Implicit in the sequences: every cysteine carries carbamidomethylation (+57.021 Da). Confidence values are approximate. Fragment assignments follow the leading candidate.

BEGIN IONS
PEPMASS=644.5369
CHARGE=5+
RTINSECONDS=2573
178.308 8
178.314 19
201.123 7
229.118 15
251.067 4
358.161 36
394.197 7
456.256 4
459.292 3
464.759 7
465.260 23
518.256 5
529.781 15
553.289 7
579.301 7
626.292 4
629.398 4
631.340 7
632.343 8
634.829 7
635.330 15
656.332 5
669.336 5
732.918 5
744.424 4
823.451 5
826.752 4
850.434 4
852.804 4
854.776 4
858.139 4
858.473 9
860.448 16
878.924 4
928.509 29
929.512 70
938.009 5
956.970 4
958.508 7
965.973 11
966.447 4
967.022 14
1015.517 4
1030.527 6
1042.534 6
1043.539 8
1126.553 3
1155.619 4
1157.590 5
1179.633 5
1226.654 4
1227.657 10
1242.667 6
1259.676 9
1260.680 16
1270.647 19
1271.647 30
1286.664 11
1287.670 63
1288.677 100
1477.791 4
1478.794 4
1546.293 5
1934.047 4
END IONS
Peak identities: 394.197 is z3+H, 459.292 is c4, 629.398 is c6, 669.336 is z5, 732.918 is c13++, 744.424 is c7, 1030.527 is c28+++, 1126.553 is z10
Rank 1: AIKELGDHVTNLRKM(+15.99)GAPESGLAEYLFDK - 90%
Precursor error: +1.2 ppm
Explained intensity: 5%
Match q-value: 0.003
Protein: Ferritin heavy chain (FTH1, P02794)
Location: 145-173
Protein's organism: Homo sapiens
Order not shown by the fragments: A1-E4, L5-G6, H8-R13, K14-E19, S20-E24, Y25-D28

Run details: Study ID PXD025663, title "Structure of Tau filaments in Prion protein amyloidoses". The specimen is from Homo sapiens. Sample conditions: material: frontal cortex; clinical group: Alzheimer disease; extract: sarkosyl-insoluble Tau fraction. enzyme=trypsin. Acquisition: EThcD on Orbitrap Fusion Lumos.